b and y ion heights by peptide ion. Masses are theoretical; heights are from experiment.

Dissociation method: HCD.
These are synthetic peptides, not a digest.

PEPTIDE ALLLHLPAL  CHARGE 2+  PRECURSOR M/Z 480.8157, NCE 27
132.102, 5800 <y1>
185.128, 7900 <b2>
203.139, 1300 <y2>
298.213, 1300 <b3>
300.192, 3401 <y3>
379.750, 1000 <b7(2+)>
388.755, 1500 <y7(2+)>
413.276, 1999 <y4>
415.268, 400 <b8(2+)>
445.297, 900 <y8(2+)>
548.355, 2199 <b5>
550.335, 1800 <y5>
661.440, 7001 <b6>
663.419, 3701 <y6>
758.492, 1999 <b7>
776.503, 9999 <y7>
829.529, 7099 <b8>
889.587, 500 <y8>

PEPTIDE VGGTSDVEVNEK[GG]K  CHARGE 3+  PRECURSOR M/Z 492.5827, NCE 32
147.113, 1000 <y1>
157.097, 1500 <b2>
214.119, 800 <b3>
315.166, 700 <b4>
366.206, 400 <y5(2+)>
389.251, 3999 <y2>
480.261, 300 <y7(2+)>
517.225, 4699 <b6>
518.293, 2500 <y3>
581.291, 600 <y9(2+)>
616.294, 1500 <b7>
631.815, 1000 <y10(2+)>
632.336, 9999 <y4>
660.326, 500 <y11(2+)>
688.836, 700 <y12(2+)>
731.405, 6899 <y5>
745.336, 1800 <b8>
860.447, 6000 <y6>
959.516, 1800 <y7>
1074.543, 1400 <y8>
1161.575, 900 <y9>
1262.622, 200 <y10>

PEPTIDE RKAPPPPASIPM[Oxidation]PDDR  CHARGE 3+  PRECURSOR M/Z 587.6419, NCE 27
175.119, 400 <y1>
227.150, 200 <b4(2+)>
275.677, 2300 <b5(2+)>
290.146, 800 <y2>
324.203, 3300 <b6(2+)>
356.240, 200 <b3>
372.729, 800 <b7(2+)>
373.661, 6098 <y6(2+)>
408.248, 1600 <b8(2+)>
430.203, 400 <y7(2+)>
451.764, 3601 <b9(2+)>
453.293, 300 <b4>
502.226, 1000 <y4>
508.306, 4199 <b10(2+)>
550.346, 300 <b5>
557.763, 200 <y10(2+)>
606.290, 400 <y11(2+)>
630.350, 500 <b12(2+)>
647.399, 200 <b6>
649.261, 200 <y5>
703.343, 200 <y13(2+)>
736.390, 200 <b14(2+)>
746.314, 9999 <y6>
793.903, 200 <b15(2+)>
815.489, 400 <b8>
859.398, 300 <y7>
902.521, 1200 <b9>
946.430, 1000 <y8>
1015.605, 2199 <b10>
1017.467, 500 <y9>
1114.520, 1600 <y10>
1211.573, 300 <y11>

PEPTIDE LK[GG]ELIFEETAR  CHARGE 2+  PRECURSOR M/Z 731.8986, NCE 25
175.119, 300 <y1>
246.156, 300 <y2>
347.204, 500 <y3>
356.229, 2700 <b2>
476.246, 700 <y4>
485.272, 2300 <b3>
598.356, 1899 <b4>
605.289, 1400 <y5>
675.357, 3701 <y10(2+)>
711.440, 2800 <b5>
752.357, 6298 <y6>
858.508, 600 <b6>
865.441, 3300 <y7>
978.525, 3798 <y8>
987.551, 600 <b7>
1107.568, 9999 <y9>
1116.594, 200 <b8>
1217.641, 200 <b9>

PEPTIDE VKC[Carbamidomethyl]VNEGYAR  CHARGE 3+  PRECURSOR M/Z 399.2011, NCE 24
175.119, 1300 <y1>
205.113, 600 <y3(2+)>
228.171, 400 <b2>
233.624, 300 <y4(2+)>
246.156, 5097 <y2>
301.160, 500 <b5(2+)>
355.167, 100 <y6(2+)>
365.681, 600 <b6(2+)>
388.201, 800 <b3>
394.192, 200 <b7(2+)>
409.219, 4499 <y3>
466.241, 9999 <y4>
484.716, 300 <y8(2+)>
487.270, 700 <b4>
548.764, 4699 <y9(2+)>
595.283, 3401 <y5>
601.313, 800 <b5>
709.326, 900 <y6>
787.377, 200 <b7>
808.395, 300 <y7>
968.425, 400 <y8>

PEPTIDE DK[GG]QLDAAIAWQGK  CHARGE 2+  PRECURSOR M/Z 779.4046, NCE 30
147.113, 800 <y1>
204.134, 4299 <y2>
332.193, 4399 <y3>
358.172, 4599 <b2>
486.231, 5698 <b3>
518.272, 6498 <y4>
589.309, 8700 <y5>
599.315, 2500 <b4>
702.393, 4099 <y6>
706.352, 700 <b12(2+)>
714.342, 1500 <b5>
721.891, 1400 <y12(2+)>
773.430, 4399 <y7>
785.379, 1200 <b6>
844.468, 5400 <y8>
856.416, 2099 <b7>
959.495, 9999 <y9>
969.500, 2099 <b8>
1040.537, 1600 <b9>
1072.579, 9398 <y10>
1200.637, 7001 <y11>
1226.616, 700 <b10>
1354.675, 400 <b11>

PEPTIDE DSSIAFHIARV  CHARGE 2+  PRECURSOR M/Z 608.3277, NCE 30
118.086, 1100 <y1>
203.066, 700 <b2>
274.187, 700 <y2>
290.098, 2300 <b3>
298.187, 1000 <y5(2+)>
345.224, 2400 <y3>
371.722, 1300 <y6(2+)>
403.182, 1200 <b4>
407.240, 2400 <y7(2+)>
458.309, 2700 <y4>
463.782, 1800 <y8(2+)>
474.219, 1600 <b5>
507.298, 2300 <y9(2+)>
549.788, 1400 <b10(2+)>
550.814, 2199 <y10(2+)>
595.367, 5497 <y5>
621.288, 300 <b6>
742.436, 7099 <y6>
758.347, 900 <b7>
813.473, 9999 <y7>
926.557, 1200 <y8>
1013.589, 900 <y9>

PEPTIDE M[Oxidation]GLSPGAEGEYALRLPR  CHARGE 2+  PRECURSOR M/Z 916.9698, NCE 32
175.119, 3300 <y1>
205.064, 2400 <b2>
272.172, 2800 <y2>
318.148, 2400 <b3>
385.256, 1999 <y3>
405.180, 1400 <b4>
537.806, 5200 <y9(2+)>
541.357, 300 <y4>
602.328, 500 <y10(2+)>
637.846, 800 <y11(2+)>
654.441, 300 <y5>
666.357, 700 <y12(2+)>
714.883, 9999 <y13(2+)>
725.478, 500 <y6>
758.399, 4299 <y14(2+)>
759.334, 500 <b8>
814.941, 1500 <y15(2+)>
843.452, 3999 <y16(2+)>
1074.605, 1999 <y9>
1203.648, 500 <y10>
1274.685, 500 <y11>
1331.707, 800 <y12>
1428.759, 3000 <y13>
1448.684, 400 <b14>
1515.791, 800 <y14>

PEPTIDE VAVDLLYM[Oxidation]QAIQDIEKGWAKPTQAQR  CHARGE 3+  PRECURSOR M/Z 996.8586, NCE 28
171.113, 4628 <b2>
175.119, 1666 <y1>
270.181, 1111 <b3>
385.208, 4260 <b4>
414.738, 555 <y7(2+)>
498.292, 4628 <b5>
571.807, 741 <y10(2+)>
611.376, 2593 <b6>
635.854, 1482 <y11(2+)>
700.374, 9999 <y6>
756.918, 926 <y13(2+)>
774.440, 926 <b7>
814.431, 1482 <y14(2+)>
828.469, 2593 <y7>
878.460, 2221 <y15(2+)>
899.506, 2593 <y8>
921.475, 370 <b8>
935.003, 1852 <y16(2+)>
970.521, 4443 <y17(2+)>
1034.550, 2407 <y18(2+)>
1049.534, 741 <b9>
1085.585, 1111 <y9>
1108.068, 4074 <y19(2+)>
1120.571, 741 <b10>
1142.607, 2593 <y10>
1189.600, 7035 <y20(2+)>
1246.142, 2778 <y21(2+)>
1270.702, 1296 <y11>
1302.684, 555 <y22(2+)>
1360.197, 926 <y23(2+)>
1361.713, 2221 <b12>
1399.744, 370 <y12>
1409.731, 370 <y24(2+)>
1627.855, 555 <y14>
1755.914, 370 <y15>

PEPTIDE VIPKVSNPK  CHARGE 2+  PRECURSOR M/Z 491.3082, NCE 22
213.160, 1100 <b2>
385.232, 9999 <y7(2+)>
441.774, 200 <y8(2+)>
544.309, 300 <y5>
769.457, 2600 <y7>

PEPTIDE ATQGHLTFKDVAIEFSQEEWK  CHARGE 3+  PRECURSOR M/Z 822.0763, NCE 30
147.113, 2778 <y1>
173.092, 1111 <b2>
333.192, 3889 <y2>
462.235, 1111 <y3>
495.231, 1111 <b5>
550.280, 5000 <b10(2+)>
599.814, 2778 <b11(2+)>
608.315, 1389 <b6>
635.333, 1389 <b12(2+)>
691.875, 1389 <b13(2+)>
709.363, 2500 <b7>
756.396, 833 <b14(2+)>
806.368, 5000 <y6>
856.431, 2778 <b8>
873.446, 1111 <b16(2+)>
953.436, 8612 <y7>
985.499, 1111 <y16(2+)>
1066.518, 833 <b19(2+)>
1082.479, 9999 <y8>
1099.553, 1111 <b10>
1195.563, 5834 <y9>
1266.600, 2500 <y10>

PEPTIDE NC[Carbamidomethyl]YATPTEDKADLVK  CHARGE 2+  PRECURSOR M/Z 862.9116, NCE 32
147.113, 1800 <y1>
246.181, 600 <y2>
275.081, 8598 <b2>
359.265, 600 <y3>
438.144, 5800 <b3>
474.292, 400 <y4>
509.181, 1600 <b4>
545.329, 600 <y5>
558.301, 800 <y10(2+)>
608.825, 600 <y11(2+)>
610.229, 700 <b5>
673.424, 1400 <y6>
725.875, 500 <y13(2+)>
788.451, 700 <y7>
805.890, 400 <y14(2+)>
917.494, 400 <y8>
1018.542, 600 <y9>
1115.594, 9999 <y10>
1216.642, 2700 <y11>
1287.679, 2600 <y12>
1366.558, 400 <b12>
1450.742, 1600 <y13>